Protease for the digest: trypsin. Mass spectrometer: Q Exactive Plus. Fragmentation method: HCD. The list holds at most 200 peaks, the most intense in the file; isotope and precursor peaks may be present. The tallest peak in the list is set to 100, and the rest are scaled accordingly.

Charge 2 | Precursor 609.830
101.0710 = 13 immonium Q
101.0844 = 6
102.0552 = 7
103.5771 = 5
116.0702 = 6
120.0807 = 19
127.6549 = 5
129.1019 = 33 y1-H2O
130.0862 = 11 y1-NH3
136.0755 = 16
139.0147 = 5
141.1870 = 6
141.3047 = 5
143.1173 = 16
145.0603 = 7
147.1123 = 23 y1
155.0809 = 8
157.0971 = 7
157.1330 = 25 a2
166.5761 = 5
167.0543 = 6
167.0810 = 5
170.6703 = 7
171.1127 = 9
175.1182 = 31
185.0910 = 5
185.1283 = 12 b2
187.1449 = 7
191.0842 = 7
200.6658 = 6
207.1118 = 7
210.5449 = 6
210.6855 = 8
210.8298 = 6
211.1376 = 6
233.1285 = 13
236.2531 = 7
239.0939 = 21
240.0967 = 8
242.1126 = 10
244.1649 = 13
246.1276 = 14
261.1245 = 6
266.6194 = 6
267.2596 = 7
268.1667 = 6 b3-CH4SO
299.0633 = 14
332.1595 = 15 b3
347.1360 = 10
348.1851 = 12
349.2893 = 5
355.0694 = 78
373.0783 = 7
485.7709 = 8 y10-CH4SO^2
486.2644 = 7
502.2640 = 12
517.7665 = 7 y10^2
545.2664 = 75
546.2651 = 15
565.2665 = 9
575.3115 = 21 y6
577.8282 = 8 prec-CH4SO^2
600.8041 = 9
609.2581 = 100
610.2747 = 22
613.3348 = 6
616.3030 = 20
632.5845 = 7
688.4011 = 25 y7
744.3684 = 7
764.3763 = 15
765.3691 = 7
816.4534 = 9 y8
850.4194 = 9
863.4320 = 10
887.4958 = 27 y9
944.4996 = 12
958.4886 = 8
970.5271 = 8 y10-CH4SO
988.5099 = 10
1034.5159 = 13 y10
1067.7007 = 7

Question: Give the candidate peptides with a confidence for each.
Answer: AIM[Oxidation]AQLSGQGVK
Assignment confidence: secure

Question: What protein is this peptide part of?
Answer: TOG domain-containing protein (Mp_6g12110, A0AAF6BR48), residues 1452 to 1463; the same sequence is also encoded elsewhere (other genes: 1).

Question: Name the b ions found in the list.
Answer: b2 and b3.

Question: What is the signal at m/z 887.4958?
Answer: m/z 887.4958 represents y9, namely the last 9 residues (AQLSGQGVK), charge 1+.